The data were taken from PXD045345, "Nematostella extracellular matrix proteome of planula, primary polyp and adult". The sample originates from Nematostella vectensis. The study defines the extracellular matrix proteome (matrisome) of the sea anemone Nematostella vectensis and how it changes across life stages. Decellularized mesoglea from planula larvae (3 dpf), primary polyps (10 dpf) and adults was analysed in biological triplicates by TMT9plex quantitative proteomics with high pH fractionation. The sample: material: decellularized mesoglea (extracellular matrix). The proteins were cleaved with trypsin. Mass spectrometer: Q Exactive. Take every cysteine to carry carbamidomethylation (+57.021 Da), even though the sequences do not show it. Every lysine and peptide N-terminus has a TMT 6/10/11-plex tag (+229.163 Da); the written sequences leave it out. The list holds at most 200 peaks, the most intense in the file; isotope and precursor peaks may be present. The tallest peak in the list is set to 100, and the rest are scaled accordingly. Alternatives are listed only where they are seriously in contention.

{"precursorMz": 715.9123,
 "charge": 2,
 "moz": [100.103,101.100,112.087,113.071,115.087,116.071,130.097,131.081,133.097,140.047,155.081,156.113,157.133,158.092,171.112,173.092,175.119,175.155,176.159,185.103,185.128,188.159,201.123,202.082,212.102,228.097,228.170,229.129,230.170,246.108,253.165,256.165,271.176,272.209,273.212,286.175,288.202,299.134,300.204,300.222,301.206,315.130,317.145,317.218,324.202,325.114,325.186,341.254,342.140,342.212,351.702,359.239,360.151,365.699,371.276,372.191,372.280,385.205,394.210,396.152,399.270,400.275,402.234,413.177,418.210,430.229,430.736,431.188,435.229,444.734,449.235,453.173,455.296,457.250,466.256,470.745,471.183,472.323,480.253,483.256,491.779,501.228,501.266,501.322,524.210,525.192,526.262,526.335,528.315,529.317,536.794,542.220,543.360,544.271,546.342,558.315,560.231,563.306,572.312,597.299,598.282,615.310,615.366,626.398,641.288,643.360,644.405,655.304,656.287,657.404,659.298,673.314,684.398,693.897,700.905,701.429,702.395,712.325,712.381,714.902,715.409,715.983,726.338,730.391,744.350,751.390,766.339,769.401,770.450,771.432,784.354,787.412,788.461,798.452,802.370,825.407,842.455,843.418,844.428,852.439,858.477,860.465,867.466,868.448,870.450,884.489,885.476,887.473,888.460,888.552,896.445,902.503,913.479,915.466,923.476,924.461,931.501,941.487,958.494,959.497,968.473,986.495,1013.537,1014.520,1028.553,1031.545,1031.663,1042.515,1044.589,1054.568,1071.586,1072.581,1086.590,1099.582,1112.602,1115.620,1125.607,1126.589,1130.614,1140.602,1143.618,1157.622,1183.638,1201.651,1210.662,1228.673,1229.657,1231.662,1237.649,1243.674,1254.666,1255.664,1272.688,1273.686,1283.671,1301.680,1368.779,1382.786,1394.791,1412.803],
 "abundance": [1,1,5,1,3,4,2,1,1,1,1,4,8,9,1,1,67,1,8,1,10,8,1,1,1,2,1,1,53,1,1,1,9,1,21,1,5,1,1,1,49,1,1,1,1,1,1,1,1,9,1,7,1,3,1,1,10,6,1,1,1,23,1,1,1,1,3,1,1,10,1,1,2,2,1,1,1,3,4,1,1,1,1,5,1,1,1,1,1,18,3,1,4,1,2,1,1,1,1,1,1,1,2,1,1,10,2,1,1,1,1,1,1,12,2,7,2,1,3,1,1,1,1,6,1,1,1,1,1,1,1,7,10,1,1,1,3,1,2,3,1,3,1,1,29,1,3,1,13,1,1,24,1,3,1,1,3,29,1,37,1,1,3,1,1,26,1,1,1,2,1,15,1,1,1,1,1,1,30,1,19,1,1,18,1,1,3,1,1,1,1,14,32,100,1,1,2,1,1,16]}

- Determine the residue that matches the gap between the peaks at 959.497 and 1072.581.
  Peak-to-peak difference 113.084; matches leucine or isoleucine (L/I), residue mass 113.084.

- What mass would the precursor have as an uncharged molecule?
  Mass (neutral) 1429.810 Da, computed as (m/z − 1.00728) × 2.

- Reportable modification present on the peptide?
  No, none.

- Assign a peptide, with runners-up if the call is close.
  AVENSGTAIAIR
Reliability: 99%

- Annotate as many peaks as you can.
  y1 (175.119), intact tag (230.170), b1 (301.206), b8 (959.497), y11 (1130.614), b7-H2O (870.450), b8-H2O (941.487), y10 (1031.545), y9 (902.503), b2 (400.275), a1 (273.212), b10 (1143.618), b3 (529.317), b9 (1072.581), b7 (888.460), b4 (643.360), y8 (788.461), a2 (372.280), int. AI (185.128), y2-NH3 (271.176), y1-NH3 (158.092), y3-NH3 (342.212), int. AI-CO (157.133), b6 (787.412), y3 (359.239), y7 (701.429), b5 (730.391), y2 (288.202), a3 (501.322), immonium R-NH3 (112.087), y5 (543.360), b5-H2O (712.381), y4 (472.323), y10-H2O (1013.537), y9-NH3 (885.476), a7 (860.465), a8 (931.501), a5 (702.395), y4-NH3 (455.296), a4 (615.366), int. SGT-H2O (228.097), y6 (644.405), b9-H2O (1054.568), a9 (1044.589), int. AIA (256.165), y10-NH3 (1014.520), y11-H2O (1112.602), b10-NH3 (1126.589), y9-H2O (884.489), b6-H2O (769.401), y8-H2O (770.450), int. TA-H2O (155.081), int. SGTA (317.145), b10-H2O (1125.607), y7-NH3 (684.398), a10 (1115.620), int. TA (173.092), int. TAI (286.175), int. SGT (246.108), int. NS (202.082), y6-H2O (626.398), int. NSGT (360.151), y5-NH3 (526.335), y8-NH3 (771.432)

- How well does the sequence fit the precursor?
  The calculated m/z comes out at 715.9119, for an error of +0.6 ppm.